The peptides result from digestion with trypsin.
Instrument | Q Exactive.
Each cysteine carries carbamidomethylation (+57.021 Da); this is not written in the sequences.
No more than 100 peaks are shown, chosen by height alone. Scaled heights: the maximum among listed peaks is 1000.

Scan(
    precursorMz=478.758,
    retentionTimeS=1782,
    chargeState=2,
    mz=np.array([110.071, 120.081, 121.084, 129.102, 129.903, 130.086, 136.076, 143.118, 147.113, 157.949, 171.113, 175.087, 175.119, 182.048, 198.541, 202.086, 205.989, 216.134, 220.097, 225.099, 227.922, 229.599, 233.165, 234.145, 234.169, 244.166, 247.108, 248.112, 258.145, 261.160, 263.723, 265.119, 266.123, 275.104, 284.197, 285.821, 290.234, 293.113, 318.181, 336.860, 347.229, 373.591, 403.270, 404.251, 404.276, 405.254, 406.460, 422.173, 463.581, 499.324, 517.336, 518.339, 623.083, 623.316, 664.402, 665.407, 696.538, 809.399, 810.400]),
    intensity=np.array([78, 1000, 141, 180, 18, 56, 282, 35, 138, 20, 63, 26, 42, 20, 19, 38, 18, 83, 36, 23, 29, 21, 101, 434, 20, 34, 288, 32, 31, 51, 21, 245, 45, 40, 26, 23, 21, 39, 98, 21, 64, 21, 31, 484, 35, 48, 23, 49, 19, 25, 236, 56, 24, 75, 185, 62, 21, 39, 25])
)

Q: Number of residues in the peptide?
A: Its length is 8 residues.

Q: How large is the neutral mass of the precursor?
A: That works out to 955.501 Da: (m/z − 1.00728) × 2.

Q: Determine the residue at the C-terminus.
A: That is lysine (K).

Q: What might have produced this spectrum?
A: EYFLGLSK (very strong)

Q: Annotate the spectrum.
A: 120.081 immonium F, 404.251 y4, 234.145 y2, 136.076 immonium Y, 265.119 a2, 517.336 y5, 664.402 y6, 129.102 y1-H2O, 121.084 immonium F 13C, 147.113 y1, 233.165 internal FL-CO, 318.181 internal FLG, 216.134 y2-H2O, 347.229 y3, 171.113 internal LG, 665.407 y6 13C, 130.086 y1-NH3, 518.339 y5 13C, 261.160 internal FL, 422.173 b3-H2O, 405.254 y4 13C, 266.123 a2 13C, 275.104 b2-H2O, 293.113 b2, 143.118 internal LG-CO, 258.145 internal GLS, 284.197 internal LGL, 499.324 y5-H2O, 234.169 internal FL-CO 13C